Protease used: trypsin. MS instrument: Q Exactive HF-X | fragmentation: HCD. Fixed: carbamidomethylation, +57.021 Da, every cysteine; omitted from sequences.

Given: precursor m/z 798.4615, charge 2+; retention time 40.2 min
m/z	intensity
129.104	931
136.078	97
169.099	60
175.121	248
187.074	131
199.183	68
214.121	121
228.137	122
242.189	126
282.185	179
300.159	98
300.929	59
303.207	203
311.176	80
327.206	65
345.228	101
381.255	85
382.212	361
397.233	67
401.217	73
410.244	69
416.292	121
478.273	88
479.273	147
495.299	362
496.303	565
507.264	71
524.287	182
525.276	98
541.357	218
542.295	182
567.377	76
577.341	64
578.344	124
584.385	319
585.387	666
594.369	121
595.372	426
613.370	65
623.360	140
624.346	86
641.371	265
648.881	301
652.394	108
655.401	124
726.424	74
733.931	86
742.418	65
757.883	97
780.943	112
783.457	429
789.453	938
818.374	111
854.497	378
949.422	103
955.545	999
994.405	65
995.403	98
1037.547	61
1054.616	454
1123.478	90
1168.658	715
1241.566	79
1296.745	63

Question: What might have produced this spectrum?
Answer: EGLKNVTAGANPVGIR [very strong, 99%]

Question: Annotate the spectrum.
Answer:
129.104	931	?
136.078	97	?
169.099	60	?
175.121	248	y1
187.074	131	b2
199.183	68	?
214.121	121	internal NV
228.137	122	?
242.189	126	internal LK
282.185	179	?
300.159	98	b3
300.929	59	?
303.207	203	?
311.176	80	internal NPV
327.206	65	?
345.228	101	y3
381.255	85	?
382.212	361	internal ANPV
397.233	67	?
401.217	73	?
410.244	69	b4-H2O
416.292	121	?
478.273	88	y10++
479.273	147	?
495.299	362	?
496.303	565	?
507.264	71	?
524.287	182	b5-H2O
525.276	98	b5-NH3
541.357	218	y5
542.295	182	b5
567.377	76	?
577.341	64	?
578.344	124	?
584.385	319	?
585.387	666	?
594.369	121	?
595.372	426	?
613.370	65	a6
623.360	140	b6-H2O
624.346	86	b6-NH3
641.371	265	b6
648.881	301	y13++
652.394	108	?
655.401	124	y6
726.424	74	?
733.931	86	y15++
742.418	65	b7
757.883	97	?
780.943	112	?
783.457	429	y8
789.453	938	p-H2O++
818.374	111	?
854.497	378	y9
949.422	103	?
955.545	999	y10
994.405	65	?
995.403	98	?
1037.547	61	b11-H2O
1054.616	454	y11
1123.478	90	?
1168.658	715	y12
1241.566	79	?
1296.745	63	y13

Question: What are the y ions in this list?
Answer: y1, y3, y5, y6, y8, y9, y10, y11, y12, y13 and y15.

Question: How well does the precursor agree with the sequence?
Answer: theoretical_mz=798.4468; error=+18.4 ppm.

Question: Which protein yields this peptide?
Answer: Chaperonin GroEL (groL, A0AB35G257, Leuconostoc gelidum), residues 101 to 116; the same sequence is also encoded elsewhere (other genes: 6).

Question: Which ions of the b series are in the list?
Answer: b2, b3, b5, b6 and b7.